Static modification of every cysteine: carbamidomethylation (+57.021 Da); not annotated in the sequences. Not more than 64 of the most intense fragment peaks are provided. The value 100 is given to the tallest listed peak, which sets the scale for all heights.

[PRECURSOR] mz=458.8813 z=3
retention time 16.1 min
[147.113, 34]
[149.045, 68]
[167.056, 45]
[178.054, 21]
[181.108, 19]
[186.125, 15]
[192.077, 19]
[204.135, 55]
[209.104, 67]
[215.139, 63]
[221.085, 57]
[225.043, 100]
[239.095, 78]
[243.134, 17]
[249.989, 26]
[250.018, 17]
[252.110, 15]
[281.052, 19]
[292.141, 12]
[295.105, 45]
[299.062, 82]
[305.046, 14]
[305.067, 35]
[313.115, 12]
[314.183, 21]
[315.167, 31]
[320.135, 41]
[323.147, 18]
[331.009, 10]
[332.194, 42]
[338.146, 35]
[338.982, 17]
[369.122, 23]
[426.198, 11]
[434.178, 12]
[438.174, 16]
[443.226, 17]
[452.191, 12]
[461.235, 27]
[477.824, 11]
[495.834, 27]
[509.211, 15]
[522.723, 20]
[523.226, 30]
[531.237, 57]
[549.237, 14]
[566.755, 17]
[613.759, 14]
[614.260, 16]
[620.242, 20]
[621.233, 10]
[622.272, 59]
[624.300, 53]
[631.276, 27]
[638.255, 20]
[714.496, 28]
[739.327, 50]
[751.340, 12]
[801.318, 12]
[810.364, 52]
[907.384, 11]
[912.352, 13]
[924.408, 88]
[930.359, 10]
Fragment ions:
  147.113 y1
  204.135 y2
  332.194 y3
  461.235 y4
  624.300 y5
  739.327 y6
  810.364 y7
  924.408 y8
  531.237 y9^2+
  566.755 y10^2+
  631.276 y11^2+
  243.134 b2
  751.340 b7
  186.125 y2-H2O
  314.183 y3-H2O
  315.167 y3-NH3
  443.226 y4-H2O
  907.384 y8-NH3
  522.723 y9-NH3^2+
  622.272 y11-H2O^2+
  215.139 a2
  320.135 internal-EAH-H2O
  323.147 internal-AHN
  338.146 internal-EAH
  438.174 internal-HNAD
  452.191 internal-EAHN
Proposed peptide: IEAHNADYEQGK
Estimated probability: 99%
Chemical formula: C58H87N17O22 | Theoretical neutral mass: 1373.6212 Da | Intensity explained: 45% | Backbone bonds with an ion: 11 of 11 | Protein: Protein CTLA-2-alpha (Ctla2a, P12399) | Species: Mus musculus | Order not fixed by the main ion series: none

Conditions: The analysed material came from Mus musculus. The sample: material: cerebrospinal fluid. Protein cleavage by trypsin. Mass spectrometer: Q Exactive HF. Fragmentation method: HCD.